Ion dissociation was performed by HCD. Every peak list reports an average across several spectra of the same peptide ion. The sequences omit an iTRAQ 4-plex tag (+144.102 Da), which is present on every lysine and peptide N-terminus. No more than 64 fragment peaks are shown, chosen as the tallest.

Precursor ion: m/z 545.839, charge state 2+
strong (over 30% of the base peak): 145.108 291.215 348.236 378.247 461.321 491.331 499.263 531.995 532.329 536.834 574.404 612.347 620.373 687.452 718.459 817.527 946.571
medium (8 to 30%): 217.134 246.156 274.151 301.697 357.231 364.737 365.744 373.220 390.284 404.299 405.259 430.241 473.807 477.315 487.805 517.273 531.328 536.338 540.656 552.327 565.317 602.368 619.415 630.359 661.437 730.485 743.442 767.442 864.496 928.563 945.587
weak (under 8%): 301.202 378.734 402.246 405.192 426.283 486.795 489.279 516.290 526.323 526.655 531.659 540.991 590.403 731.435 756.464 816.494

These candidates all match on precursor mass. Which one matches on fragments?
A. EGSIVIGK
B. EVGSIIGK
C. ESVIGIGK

Selected: B, EVGSIIGK. Match counts for b and y ions: 7 for A, 13 for B and 9 for C.

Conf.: 99%
Peak labels: 145.108 [intact tag] | 246.156 [a1] | 274.151 [b1] | 291.215 [y1] | 348.236 [y2] | 373.220 [b2] | 402.246 [a3] | 430.241 [b3] | 461.321 [y3] | 489.279 [a4] | 499.263 [b4-H2O] | 517.273 [b4] | 536.834 [precursor-H2O^2+] | 574.404 [y4] | 602.368 [a5] | 612.347 [b5-H2O] | 630.359 [b5] | 661.437 [y5] | 718.459 [y6] | 743.442 [b6] | 817.527 [y7]